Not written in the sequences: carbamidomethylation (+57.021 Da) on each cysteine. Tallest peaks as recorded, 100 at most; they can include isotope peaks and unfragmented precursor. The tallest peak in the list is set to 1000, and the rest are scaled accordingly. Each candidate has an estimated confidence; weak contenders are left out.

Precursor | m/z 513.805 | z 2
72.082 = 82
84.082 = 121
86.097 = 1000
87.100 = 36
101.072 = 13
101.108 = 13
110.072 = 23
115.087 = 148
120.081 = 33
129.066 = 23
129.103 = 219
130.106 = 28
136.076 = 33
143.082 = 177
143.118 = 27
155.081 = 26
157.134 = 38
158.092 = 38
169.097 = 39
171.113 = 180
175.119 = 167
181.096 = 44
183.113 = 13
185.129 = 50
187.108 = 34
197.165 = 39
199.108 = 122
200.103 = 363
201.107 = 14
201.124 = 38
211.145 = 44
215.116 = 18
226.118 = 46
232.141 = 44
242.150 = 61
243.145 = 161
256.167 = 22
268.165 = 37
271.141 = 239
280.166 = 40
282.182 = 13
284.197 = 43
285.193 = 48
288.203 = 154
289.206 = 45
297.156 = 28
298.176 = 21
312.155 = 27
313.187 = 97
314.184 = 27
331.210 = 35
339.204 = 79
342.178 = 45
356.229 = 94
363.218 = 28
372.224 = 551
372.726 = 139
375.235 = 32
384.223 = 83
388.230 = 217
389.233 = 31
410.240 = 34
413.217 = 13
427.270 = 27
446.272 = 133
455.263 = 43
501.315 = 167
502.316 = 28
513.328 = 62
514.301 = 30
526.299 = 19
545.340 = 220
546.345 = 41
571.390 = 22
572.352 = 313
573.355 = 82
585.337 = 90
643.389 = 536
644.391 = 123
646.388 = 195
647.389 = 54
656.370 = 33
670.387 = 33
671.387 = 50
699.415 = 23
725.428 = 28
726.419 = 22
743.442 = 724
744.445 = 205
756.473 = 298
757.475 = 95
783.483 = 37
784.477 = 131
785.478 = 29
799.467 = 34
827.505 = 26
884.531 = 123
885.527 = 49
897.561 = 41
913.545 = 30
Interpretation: AAGALAALGVGR
Estimated confidence: very strong
PTMs: none
Monoisotopic mass: 1025.5982 Da
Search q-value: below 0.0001
From protein: Acetyl-CoA synthetase of the propionate catabolism operon with firefly luciferase-like ATPase domain (prpE, Q0RTP1)
Position in protein: 124-135
Protein's organism: Frankia alni
Observed mass: 1025.595 Da
Residues the ladder does not order: none
Fragment matches: 175.119 is y1; 232.141 is y2; 331.210 is y3; 388.230 is y4; 501.315 is y5; 572.352 is y6; 643.389 is y7; 756.473 is y8; 827.505 is y9; 884.531 is y10; 143.082 is b2; 200.103 is b3; 271.141 is b4; 384.223 is b5; 455.263 is b6; 526.299 is b7; 158.092 is y1-NH3; 215.116 is y2-NH3; 314.184 is y3-NH3; 115.087 is a2; 243.145 is a4; 356.229 is a5; 427.270 is a6; 101.072 is internal AG-CO; 129.066 is internal AG; 157.134 is internal AL-CO; 185.129 is internal AL; 242.150 is internal GAL; 256.167 is internal ALA; 313.187 is internal AGAL; 72.082 is imm(V); 86.097 is imm(L/I); 87.100 is imm(L/I) iso1; 201.107 is b3 iso1; 389.233 is y4 iso1; 502.316 is y5 iso1; 573.355 is y6 iso1; 644.391 is y7 iso1; 757.475 is y8 iso1; 885.527 is y10 iso1
Further peaks fit a co-eluting peptide: LGIPTVATVR [z=2] - 171.113 is b2; 284.197 is b3; 375.235 is y3; 446.272 is y4; 545.340 is y5; 646.388 is y6; 743.442 is y7; 913.545 is y9

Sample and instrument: The sample derives from Frankia alni ACN14a. The sample: strain: ACN14a. Enzymatic digestion was performed using trypsin. Instrument for these spectra: Q Exactive.